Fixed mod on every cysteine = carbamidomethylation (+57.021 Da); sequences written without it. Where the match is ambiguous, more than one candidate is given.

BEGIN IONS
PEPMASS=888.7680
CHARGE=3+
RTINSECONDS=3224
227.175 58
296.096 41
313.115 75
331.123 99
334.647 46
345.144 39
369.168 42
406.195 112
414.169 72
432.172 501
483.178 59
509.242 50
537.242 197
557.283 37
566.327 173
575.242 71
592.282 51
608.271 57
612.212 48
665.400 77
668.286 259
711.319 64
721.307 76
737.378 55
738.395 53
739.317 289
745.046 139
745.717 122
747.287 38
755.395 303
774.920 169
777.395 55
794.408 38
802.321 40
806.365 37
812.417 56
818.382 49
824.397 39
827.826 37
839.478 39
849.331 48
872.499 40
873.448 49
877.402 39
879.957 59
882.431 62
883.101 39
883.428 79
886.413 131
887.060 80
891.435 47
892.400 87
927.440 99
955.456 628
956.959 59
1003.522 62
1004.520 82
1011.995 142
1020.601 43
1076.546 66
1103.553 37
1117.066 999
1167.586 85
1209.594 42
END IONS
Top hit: DSQTPLLGGENPELHPSDFTGVTPR
Probability: 90%
Modifications: none
Cleavages seen: 7 of 24
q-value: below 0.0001
Measured neutral mass: 2663.282 Da
Order not shown by the fragments: D1-Q3, P5-L6, G9-P12, E13-H15, P16-R25
Ions assigned:
1117.07  y(21) 2+
955.46  y(18) 2+
432.17  b(4)
755.40  b(7)
1012.00  y(19) 2+
331.12  b(3)
1167.59  y(22) 2+
883.43  prec-NH3 3+ M+1
313.12  b(3)-H2O
414.17  b(4)-H2O
1076.55  y(10)
227.18  internal-LL
812.42  b(8)
737.38  b(7)-H2O
1209.59  b(12)
883.10  prec-NH3 3+
794.41  b(8)-H2O

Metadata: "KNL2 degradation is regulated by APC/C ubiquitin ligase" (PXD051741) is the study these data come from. The biological material was derived from Arabidopsis thaliana. The sample: extract: IgG bead affinity purification, in-gel tryptic digest. For digestion, trypsin was used. Tandem mass spectra were obtained on maXis.